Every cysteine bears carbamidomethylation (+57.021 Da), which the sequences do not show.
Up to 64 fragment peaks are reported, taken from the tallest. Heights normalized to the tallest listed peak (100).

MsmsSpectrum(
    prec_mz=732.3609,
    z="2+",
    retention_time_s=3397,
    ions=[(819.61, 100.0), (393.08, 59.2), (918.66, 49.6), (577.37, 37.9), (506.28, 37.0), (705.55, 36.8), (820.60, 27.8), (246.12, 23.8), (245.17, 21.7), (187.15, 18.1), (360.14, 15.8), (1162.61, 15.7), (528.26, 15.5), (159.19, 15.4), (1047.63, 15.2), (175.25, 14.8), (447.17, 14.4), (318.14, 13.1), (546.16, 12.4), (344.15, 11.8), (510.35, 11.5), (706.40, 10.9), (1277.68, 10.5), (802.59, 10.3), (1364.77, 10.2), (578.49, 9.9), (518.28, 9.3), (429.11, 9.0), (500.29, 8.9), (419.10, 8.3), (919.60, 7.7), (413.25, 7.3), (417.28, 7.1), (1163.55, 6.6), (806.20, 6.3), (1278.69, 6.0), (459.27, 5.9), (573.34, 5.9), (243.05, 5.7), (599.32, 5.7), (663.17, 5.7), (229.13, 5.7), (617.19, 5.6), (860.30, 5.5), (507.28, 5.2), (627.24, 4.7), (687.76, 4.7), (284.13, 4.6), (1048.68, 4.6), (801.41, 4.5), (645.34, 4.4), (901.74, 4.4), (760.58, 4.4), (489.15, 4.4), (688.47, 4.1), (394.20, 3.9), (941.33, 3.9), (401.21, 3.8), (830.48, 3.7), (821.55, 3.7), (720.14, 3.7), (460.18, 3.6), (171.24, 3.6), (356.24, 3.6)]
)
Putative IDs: {"VSDDEVNQALFAR": 0.99}
Mods: none
Chemical formula: C62H98N18O23
Theoretical neutral mass: 1462.7052 Da
Share of listed intensity explained: 74%
Neutral mass: 1462.707 Da
Order taken from the database: none
Identified fragments: a2 = 159.19, y1 = 175.25, b2 = 187.15, y2-NH3 = 229.13, y2 = 246.12, b3-H2O = 284.13, y3 = 393.08, y3 isotope = 394.20, b4 = 417.28, y4 = 506.28, y4 isotope = 507.28, a5 = 518.28, b5-H2O = 528.26, b5 = 546.16, y5 = 577.37, y5 isotope = 578.49, b6-H2O = 627.24, b6 = 645.34, y6-NH3 = 688.47, y6 = 705.55, y6 isotope = 706.40, y7-H2O = 801.41, y7-NH3 = 802.59, y7 = 819.61, y7 isotope = 820.60, y8 = 918.66, y8 isotope = 919.60, b9-NH3 = 941.33, y9 = 1047.63, y9 isotope = 1048.68, y10 = 1162.61, y10 isotope = 1163.55, y11 = 1277.68, y11 isotope = 1278.69, y12 = 1364.77

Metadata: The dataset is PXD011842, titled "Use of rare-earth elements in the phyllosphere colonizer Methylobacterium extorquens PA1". The analysed material came from Methylorubrum extorquens PA1. Proteins were cut into peptides with trypsin. MS2 spectra: HCD, acquired on Orbitrap Fusion. Fragments were measured at unit resolution, so match them within 0.5 m/z.